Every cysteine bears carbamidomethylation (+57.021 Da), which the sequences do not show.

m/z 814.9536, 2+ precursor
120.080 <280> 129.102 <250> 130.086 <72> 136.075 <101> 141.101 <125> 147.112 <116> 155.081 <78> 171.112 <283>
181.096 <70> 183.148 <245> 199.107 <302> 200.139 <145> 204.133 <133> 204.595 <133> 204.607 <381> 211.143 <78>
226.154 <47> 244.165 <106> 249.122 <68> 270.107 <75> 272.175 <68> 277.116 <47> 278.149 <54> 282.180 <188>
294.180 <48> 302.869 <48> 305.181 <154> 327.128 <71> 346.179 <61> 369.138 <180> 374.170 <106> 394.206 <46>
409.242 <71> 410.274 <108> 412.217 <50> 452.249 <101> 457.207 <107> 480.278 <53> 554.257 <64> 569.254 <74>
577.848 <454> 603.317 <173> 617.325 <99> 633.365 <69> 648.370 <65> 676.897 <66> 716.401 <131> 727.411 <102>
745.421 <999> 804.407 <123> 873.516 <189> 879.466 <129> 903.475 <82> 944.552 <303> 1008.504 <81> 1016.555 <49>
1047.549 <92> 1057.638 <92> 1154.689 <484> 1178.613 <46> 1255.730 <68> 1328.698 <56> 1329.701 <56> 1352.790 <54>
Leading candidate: (fo)-TFPTPIAKPPVFTGK
Confidence in the match: strong, 85%
Modified residues: formylation on the N-terminus | Molecular formula: C79H121N17O20 | Theoretical neutral mass: 1627.8974 Da | Explained intensity: 69% | Cleavages seen: 12 of 14 | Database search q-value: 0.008 | Protein: Lipoamide acyltransferase component of branched-chain alpha-keto acid dehydrogenase complex, mitochondrial (Dbt, P53395) | Species: Mus musculus | Neutral mass: 1627.893 Da | Order not fixed by the main ion series: T1-F2, P10-V11
Assignments: 147.112 (y1), 204.133 (y2), 305.181 (y3), 452.249 (y4), 648.370 (y6), 745.421 (y7), 873.516 (y8), 944.552 (y9), 1057.638 (y10), 1154.689 (y11), 577.848 (y11++), 1255.730 (y12), 1352.790 (y13), 676.897 (y13++), 277.116 (b2), 374.170 (b3), 129.102 (y1-H2O), 130.086 (y1-NH3), 727.411 (y7-H2O), 457.207 (b4-H2O), 554.257 (b5-H2O), 249.122 (a2), 346.179 (a3), 171.112 (internal PT-CO), 181.096 (internal PT-H2O), 183.148 (internal PI-CO), 199.107 (internal PT), 200.139 (internal AK), 211.143 (internal PI), 226.154 (internal KP), 282.180 (internal PIA), 294.180 (internal PPV), 409.242 (internal PTPI), 410.274 (internal PIAK), 480.278 (internal PTPIA), 120.080 (imm(F))

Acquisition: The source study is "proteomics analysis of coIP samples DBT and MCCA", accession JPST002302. Sample from Mus musculus. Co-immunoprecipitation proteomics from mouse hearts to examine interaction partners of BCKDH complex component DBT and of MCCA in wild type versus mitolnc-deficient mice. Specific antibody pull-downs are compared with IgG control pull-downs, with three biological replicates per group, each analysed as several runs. Recorded for this sample: genotype: wild type; treatment: anti-DBT antibody pull-down. The protease used was trypsin. Peptides were fragmented with HCD and the spectra were recorded on Q Exactive.